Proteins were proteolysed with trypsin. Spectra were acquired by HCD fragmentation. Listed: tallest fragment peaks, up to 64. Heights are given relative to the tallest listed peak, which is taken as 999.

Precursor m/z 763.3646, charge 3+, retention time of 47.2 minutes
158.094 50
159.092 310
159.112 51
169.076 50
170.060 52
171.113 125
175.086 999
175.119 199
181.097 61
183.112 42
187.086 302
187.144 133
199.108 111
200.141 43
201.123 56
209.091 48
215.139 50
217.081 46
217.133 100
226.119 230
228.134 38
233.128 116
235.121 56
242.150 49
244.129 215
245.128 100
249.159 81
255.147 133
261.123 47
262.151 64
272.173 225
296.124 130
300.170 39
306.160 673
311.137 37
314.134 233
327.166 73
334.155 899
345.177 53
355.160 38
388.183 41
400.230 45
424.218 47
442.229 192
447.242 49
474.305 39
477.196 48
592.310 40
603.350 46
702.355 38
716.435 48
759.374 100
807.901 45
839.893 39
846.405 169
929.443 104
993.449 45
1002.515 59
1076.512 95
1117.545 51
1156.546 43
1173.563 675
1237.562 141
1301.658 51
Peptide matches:
#1 FWIYPTDKPFM(ox)SGSNTQPR: 0.98
PTMs: oxidation on M11
Elemental formula: C105H150N26O30S
Theoretical neutral mass: 2287.0732 Da
Intensity explained: 56%
Bonds covered: 11 of 18
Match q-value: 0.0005
Neutral mass: 2287.072 Da
Order taken from the database: F1-W2, P5-K8, P9-F10, S14-T16
Fragment matches:
- b2, 334.16
- y11-CH4SO, 1173.56
- a2, 306.16
- imm. W, 159.09
- int(PTD), 314.13
- y2, 272.17
- y1, 175.12
- int(PTDK), 442.23
- y8, 846.41
- y11, 1237.56
- y2-NH3, 255.15
- int(PTD-H2O), 296.12
- y9-CH4SO, 929.44
- y7, 759.37
- y10-CH4SO, 1076.51
- int(TQP), 327.17
- int(TDK), 345.18
- y12-CH4SO, 1301.66
- y1-NH3, 158.09
- b3, 447.24
- int(YPTD), 477.20
- y9, 993.45
- y3, 400.23
- y15-CH4SO 2+, 807.90
- y15 2+, 839.89
- y6, 702.36